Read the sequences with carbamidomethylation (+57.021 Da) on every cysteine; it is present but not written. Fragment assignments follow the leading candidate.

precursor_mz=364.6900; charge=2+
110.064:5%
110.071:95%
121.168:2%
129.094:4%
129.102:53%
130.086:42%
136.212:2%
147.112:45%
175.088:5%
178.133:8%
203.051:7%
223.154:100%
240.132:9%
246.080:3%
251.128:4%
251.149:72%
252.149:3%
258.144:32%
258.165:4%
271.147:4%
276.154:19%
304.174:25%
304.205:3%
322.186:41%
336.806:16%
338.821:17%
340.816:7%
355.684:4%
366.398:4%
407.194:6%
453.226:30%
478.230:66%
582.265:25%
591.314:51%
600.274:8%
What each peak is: 147.11 -> y1, 276.15 -> y2, 407.19 -> y3, 478.23 -> y4, 591.31 -> y5, 251.15 -> b2, 322.19 -> b3, 453.23 -> b4, 582.27 -> b5, 129.10 -> y1-H2O, 130.09 -> y1-NH3, 258.14 -> y2-H2O, 304.17 -> b3-H2O, 223.15 -> a2, 355.68 -> precursor-H2O++, 110.07 -> imm(H)
Putative IDs:
1. HIAMEK (secure)
Modifications: none
Bond coverage: 5 of 5
From protein: Immunoglobulin superfamily member 8 (IGSF8, Q969P0)
Order not shown by the fragments: none

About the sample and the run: The biological source of the sample is Homo sapiens. The enzyme used for digestion was trypsin. Note that fragmentation was by HCD.